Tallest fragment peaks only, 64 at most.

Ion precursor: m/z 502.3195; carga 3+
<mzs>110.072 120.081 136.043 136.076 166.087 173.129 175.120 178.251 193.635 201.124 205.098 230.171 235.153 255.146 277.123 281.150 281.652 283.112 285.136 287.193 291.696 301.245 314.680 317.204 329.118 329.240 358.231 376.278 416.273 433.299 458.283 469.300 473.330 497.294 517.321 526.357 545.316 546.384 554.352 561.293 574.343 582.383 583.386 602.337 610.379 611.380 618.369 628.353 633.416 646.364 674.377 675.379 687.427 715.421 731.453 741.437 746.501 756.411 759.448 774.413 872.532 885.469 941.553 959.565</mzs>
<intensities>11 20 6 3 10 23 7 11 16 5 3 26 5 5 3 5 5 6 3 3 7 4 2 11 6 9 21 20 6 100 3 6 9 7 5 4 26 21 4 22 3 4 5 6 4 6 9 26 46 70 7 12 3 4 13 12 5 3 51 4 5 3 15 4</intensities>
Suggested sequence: [+229.1629]-VSETLISIGK[+229.1629]
P(correct): 0.99
Other contenders: none found
Bond coverage: 9 of 9
Source protein: 33 kDa chaperonin (hslO, B8FS68)
Position in protein: 247-256
Taxon: Desulfitobacterium hafniense
Fragment ions: 173.13 -> internal-IS-CO | 201.12 -> internal-IS | 230.17 -> cleaved tag | 301.25 -> a1 | 329.24 -> b1 | 376.28 -> y1 | 416.27 -> b2 | 433.30 -> y2 | 517.32 -> a3 | 545.32 -> b3 | 546.38 -> y3 | 618.37 -> a4 | 628.35 -> b4-H2O | 633.42 -> y4 | 646.36 -> b4 | 731.45 -> a5 | 741.44 -> b5-H2O | 746.50 -> y5 | 759.45 -> b5 | 872.53 -> b6 | 941.55 -> b7-H2O | 959.57 -> b7

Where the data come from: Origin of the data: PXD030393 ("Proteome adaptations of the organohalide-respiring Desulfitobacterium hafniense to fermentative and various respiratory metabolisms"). In terms of species, the sample is from Desulfitobacterium hafniense DCB-2. Enzyme used for proteolysis: trypsin. The fragmentation method was HCD, and the measurements were made on Orbitrap Fusion Lumos.